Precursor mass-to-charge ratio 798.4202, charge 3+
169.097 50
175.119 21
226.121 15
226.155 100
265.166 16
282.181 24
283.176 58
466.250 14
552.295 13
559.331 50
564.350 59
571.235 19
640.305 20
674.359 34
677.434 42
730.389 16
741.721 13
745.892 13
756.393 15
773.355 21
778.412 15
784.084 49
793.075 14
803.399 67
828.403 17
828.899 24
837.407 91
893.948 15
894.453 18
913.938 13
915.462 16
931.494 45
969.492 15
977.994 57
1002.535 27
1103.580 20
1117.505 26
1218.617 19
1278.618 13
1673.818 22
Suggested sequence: [+43.0058]-LGPKPALPAGTEDTAKEDAANRK
Estimated probability: 90%
PTMs: carbamylation on the N-terminus | From protein: Gelsolin (GSN, P06396) | Location: 274-296 | Order not shown by the fragments: L1-K4, P5-A6, P8-E12, A19-K23
What each peak is:
* 169.097 = int(PA)
* 226.155 = int(PK)
* 282.181 = int(PAL)
* 283.176 = a3
* 466.250 = y8(2+)
* 552.295 = y10(2+)
* 559.331 = y5
* 571.235 = int(PAGTED)
* 674.359 = y6
* 803.399 = y7
* 828.403 = y16-18(2+)
* 828.899 = y16-17(2+)
* 837.407 = y16(2+)
* 893.948 = y17(2+)
* 894.453 = y17(2+) 13C
* 931.494 = y8
* 969.492 = y19-17(2+)
* 977.994 = y19(2+)
* 1002.535 = y9
* 1103.580 = y10
* 1218.617 = y11
* 1673.818 = y16

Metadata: The sample analysed here came from Homo sapiens. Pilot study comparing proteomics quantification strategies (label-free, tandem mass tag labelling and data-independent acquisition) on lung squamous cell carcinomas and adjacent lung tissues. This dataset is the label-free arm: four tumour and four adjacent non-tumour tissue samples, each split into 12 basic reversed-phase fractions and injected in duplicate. Sample details: material: lung tissue; clinical group: lung squamous cell carcinoma tumor; method: label-free LC-MS/MS, Q Exactive, basic reversed-phase fractionation; fraction: bRPLC fraction 08. Precursor fragmentation: HCD.